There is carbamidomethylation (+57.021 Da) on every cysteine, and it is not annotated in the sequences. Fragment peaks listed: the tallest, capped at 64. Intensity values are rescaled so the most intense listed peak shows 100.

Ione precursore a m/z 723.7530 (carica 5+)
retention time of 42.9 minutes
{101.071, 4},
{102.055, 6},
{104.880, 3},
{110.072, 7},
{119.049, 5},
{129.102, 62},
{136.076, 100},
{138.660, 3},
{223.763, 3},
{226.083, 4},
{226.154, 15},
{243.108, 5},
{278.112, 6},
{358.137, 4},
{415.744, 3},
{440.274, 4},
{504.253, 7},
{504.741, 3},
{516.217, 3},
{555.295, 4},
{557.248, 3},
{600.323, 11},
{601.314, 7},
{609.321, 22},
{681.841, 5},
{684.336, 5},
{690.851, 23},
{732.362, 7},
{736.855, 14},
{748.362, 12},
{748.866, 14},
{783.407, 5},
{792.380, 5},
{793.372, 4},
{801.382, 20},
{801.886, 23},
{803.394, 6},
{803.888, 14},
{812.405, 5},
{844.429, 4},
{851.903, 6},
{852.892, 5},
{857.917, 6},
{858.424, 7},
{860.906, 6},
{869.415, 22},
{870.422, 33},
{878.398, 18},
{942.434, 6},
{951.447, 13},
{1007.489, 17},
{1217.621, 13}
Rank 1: GAKWTTAPKPTM(+15.99)ADELYNQDYPIHSVEDRHK (probable, 85%); or another sequence or form (outside chance, 15%)
Chemical formula: C159H240N44O51S; Theoretical neutral mass: 3613.7260 Da; Backbone bonds with an ion: 13 of 30; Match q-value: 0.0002; Precursor neutral mass: 3613.729 Da
Interpreted peaks:
101.071 → a2
102.055 → imm. E
110.072 → imm. H
129.102 → y1-H2O
136.076 → imm. Y
226.154 → PK internal
243.108 → NQ internal
278.112 → YN internal
358.137 → NQD internal
440.274 → y3
504.253 → y8++
555.295 → y4
600.323 → y10-H2O++
609.321 → y10++
681.841 → y11-H2O++
684.336 → y5
690.851 → y11++
736.855 → b14++
748.362 → y12++
748.866 → y12++ isotope
783.407 → y6
792.380 → b15-H2O++
801.382 → b15++
801.886 → b15++ isotope
803.394 → y13-H2O++
803.888 → y13-NH3++
812.405 → y13++
857.917 → b16++
858.424 → b16++ isotope
860.906 → y14-NH3++
869.415 → y14++
942.434 → y15-NH3++
1007.489 → y8
1217.621 → y10

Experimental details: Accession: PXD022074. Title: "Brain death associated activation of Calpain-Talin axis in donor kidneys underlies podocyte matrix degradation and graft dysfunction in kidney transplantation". Material from Homo sapiens was analysed. Sample details: run type: fraction series; material: kidney cortex biopsy, pooled; fraction: gel slice 15. Digestion was done with trypsin. Instrument used: Q Exactive HF.